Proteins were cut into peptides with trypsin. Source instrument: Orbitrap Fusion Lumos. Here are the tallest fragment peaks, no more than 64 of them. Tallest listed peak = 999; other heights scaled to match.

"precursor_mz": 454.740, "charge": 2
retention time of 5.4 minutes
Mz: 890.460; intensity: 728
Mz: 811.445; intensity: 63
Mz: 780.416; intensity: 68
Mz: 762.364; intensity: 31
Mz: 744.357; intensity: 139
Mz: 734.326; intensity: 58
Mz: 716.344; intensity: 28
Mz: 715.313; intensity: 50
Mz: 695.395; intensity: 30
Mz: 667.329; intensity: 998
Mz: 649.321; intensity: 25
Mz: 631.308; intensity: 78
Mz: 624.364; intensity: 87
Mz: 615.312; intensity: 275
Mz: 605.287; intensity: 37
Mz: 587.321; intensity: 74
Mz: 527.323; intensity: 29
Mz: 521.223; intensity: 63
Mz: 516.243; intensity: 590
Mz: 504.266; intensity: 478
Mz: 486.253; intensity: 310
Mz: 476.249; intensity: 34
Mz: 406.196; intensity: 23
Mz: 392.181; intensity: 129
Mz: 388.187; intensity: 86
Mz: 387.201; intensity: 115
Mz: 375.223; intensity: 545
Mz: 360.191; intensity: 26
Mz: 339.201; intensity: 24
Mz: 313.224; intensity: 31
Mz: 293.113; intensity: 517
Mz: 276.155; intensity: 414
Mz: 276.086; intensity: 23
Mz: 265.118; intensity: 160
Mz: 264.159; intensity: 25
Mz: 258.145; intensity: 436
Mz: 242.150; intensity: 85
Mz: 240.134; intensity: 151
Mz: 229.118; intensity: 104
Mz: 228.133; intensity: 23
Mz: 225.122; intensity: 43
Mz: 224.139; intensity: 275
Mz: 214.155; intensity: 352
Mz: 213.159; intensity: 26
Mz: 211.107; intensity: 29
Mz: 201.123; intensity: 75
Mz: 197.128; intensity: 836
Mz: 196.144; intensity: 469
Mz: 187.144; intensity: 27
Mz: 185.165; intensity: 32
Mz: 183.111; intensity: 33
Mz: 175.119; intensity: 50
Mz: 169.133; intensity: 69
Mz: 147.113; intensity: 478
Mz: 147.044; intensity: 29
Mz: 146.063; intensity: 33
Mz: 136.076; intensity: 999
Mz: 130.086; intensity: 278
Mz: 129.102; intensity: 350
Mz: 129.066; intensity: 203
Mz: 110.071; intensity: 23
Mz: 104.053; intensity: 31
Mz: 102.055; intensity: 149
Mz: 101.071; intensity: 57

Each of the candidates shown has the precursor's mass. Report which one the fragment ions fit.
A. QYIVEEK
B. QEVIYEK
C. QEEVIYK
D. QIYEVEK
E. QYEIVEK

The answer is D. Matches among the b and y ions: 5 for A, 4 for B, 3 for C, 8 for D and 5 for E.

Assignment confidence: very strong, 99%
Ions assigned: imm Y = 136.076, y5 = 667.329, b4-H2O = 516.243, y3 = 375.223, internal YE = 293.113, y1 = 147.113, y4 = 504.266, y2-H2O = 258.145, y2 = 276.155, a2 = 214.155, y1-H2O = 129.102, y4-H2O = 486.253, y1-NH3 = 130.086, b5-H2O = 615.312, b2-H2O = 224.139, internal YE-CO = 265.118, imm E = 102.055, b6-H2O = 744.357, internal YEV = 392.181, b3-H2O = 387.201, internal EV = 229.118, b3-NH3 = 388.187, b2 = 242.150, internal EV-CO = 201.123, y6 = 780.416, internal YEVE = 521.223, a1 = 101.071, b2-NH3 = 225.122, b6 = 762.364, internal EV-H2O = 211.107, y5-H2O = 649.321, internal IYE = 406.196